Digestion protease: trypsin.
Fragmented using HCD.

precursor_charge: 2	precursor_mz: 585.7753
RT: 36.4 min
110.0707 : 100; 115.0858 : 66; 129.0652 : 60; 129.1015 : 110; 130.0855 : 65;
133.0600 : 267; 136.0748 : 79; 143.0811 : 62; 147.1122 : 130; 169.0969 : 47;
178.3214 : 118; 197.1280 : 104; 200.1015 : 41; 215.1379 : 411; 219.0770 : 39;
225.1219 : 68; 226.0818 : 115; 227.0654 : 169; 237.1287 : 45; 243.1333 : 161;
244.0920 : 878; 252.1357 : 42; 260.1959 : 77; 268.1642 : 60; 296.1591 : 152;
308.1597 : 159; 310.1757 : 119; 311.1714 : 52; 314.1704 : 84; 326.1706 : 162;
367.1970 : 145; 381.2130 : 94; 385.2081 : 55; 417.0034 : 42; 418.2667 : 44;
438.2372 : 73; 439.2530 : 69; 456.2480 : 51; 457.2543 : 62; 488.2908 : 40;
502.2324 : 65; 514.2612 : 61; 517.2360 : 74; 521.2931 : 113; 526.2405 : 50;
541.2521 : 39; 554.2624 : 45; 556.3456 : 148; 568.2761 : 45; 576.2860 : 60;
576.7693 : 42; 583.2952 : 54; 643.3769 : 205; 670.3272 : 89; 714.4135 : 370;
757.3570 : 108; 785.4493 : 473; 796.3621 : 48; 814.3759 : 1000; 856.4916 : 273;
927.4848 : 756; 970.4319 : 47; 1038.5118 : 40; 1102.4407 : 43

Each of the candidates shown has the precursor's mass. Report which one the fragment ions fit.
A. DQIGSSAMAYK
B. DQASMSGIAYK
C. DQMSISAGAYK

Chosen: A (DQIGSSAMAYK).

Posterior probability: 0.99
Peak assignments:
  814.3759 y8
  244.0920 b2
  227.0654 b2-NH3
  147.1122 y1
  310.1757 y2
  226.0818 b2-H2O
  129.1015 y1-H2O
  757.3570 y7
  381.2130 y3
  670.3272 y6
  136.0748 imm. Y
  130.0855 y1-NH3
  583.2952 y5
  796.3621 y8-H2O
  576.7693 p-H2O(2+)
  1038.5118 y10-NH3